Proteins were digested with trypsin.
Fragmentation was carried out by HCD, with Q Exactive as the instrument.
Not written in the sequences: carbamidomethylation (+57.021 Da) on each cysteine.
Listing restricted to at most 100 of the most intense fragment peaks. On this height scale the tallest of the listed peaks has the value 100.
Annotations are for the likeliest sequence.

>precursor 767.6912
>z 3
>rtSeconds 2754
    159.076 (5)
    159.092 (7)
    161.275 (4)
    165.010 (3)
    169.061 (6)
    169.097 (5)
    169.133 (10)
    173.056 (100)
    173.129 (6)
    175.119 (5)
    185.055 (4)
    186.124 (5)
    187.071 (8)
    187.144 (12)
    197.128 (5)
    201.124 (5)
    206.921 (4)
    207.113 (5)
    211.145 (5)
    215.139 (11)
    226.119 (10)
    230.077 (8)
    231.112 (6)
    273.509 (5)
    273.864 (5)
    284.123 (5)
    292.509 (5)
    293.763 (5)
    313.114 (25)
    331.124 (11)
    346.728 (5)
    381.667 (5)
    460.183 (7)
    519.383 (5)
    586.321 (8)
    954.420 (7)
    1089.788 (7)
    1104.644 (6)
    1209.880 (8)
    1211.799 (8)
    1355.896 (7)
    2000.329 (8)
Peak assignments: 173.056 = b1; 313.114 = b3-H2O; 187.144 = int. TL-CO; 331.124 = b3; 215.139 = int. TL; 230.077 = b2; 586.321 = y6; 187.071 = int. DA; 954.420 = b8; 460.183 = b4-H2O; 284.123 = int. GPE; 159.076 = int. GT; 197.128 = int. TL-H2O
Ranked matches:
- (carb)-EGTFTLFDKVDAGMCGPEGVK (40%)
Measured neutral mass: 2300.052 Da